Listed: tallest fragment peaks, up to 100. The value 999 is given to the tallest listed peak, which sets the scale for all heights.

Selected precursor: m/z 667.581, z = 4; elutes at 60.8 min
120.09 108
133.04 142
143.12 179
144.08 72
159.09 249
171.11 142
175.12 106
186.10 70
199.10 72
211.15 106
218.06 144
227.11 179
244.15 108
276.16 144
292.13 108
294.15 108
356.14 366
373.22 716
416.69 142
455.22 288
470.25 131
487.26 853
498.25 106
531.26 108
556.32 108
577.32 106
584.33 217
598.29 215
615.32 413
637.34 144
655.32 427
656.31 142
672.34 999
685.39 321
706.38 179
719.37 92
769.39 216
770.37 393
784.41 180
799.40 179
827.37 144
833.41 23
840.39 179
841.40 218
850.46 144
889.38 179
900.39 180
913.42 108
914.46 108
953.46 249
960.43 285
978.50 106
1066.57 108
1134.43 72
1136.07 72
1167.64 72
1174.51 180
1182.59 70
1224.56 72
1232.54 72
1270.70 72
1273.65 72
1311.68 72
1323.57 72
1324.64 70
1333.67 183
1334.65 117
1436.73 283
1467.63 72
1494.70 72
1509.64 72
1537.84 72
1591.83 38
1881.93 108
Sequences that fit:
* VAPEEVSEVIFGHVLTAGC(cam)GQNPTR | almost certain, 99%
Modifications: carbamidomethylation on C19; Calculated mass: 2666.3122 Da; Intensity explained: 51%; Bonds covered: 14 of 24; Neutral mass: 2666.295 Da; Residues whose order the peaks leave open: V1-A2, P3-E4, E5-S7, V9-H13, V14-T16
Peak labels: 175.12: y(1), 276.16: y(2), 373.22: y(3), 487.26: y(4), 615.32: y(5), 672.34: y(6), 416.69: y(7)(2+), 889.38: y(8), 960.43: y(9), 1273.65: y(12), 637.34: y(12)(2+), 978.50: y(18)(2+), 1136.07: y(21)(2+), 171.11: b(2), 841.40: b(8), 470.25: y(4)-NH3, 598.29: y(5)-NH3, 655.32: y(6)-NH3, 799.40: y(15)-NH3(2+), 1182.59: b(11)-H2O, 143.12: a(2), 218.06: internal GC(cam), 227.11: internal PE, 356.14: internal PEE, 133.04: imm. C(cam)

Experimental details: Protein digestion was performed with trypsin.